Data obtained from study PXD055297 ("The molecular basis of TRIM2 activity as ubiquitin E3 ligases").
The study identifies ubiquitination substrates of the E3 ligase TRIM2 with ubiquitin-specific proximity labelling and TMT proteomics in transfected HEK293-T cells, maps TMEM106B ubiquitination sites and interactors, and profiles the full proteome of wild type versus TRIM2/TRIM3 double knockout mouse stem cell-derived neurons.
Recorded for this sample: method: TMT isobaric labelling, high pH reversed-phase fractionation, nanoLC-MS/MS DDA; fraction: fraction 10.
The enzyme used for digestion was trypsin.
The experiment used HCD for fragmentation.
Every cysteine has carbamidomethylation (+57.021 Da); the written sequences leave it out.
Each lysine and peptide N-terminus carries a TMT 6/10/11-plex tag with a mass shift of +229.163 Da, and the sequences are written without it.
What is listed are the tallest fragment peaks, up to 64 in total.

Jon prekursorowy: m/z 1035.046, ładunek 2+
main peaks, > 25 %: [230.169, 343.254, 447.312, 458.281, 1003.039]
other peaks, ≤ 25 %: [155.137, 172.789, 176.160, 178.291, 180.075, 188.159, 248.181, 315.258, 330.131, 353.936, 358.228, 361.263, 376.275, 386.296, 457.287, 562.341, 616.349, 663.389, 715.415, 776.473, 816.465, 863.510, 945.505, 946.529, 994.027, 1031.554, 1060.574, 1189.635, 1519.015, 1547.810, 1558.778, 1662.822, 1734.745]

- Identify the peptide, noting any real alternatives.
  IN(+0.98)GTVTENM(+15.99)SLTDAK - 0.99

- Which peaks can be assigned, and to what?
  * 230.169 = cleaved tag
* 315.258 = a1
* 343.254 = b1
* 376.275 = y1
* 447.312 = y2
* 458.281 = b2
* 562.341 = y3
* 616.349 = b4
* 663.389 = y4
* 715.415 = b5
* 776.473 = y5
* 816.465 = b6
* 863.510 = y6
* 945.505 = b7
* 1003.039 = parent-64(2+)
* 1547.810 = y13-64
* 1558.778 = b13-64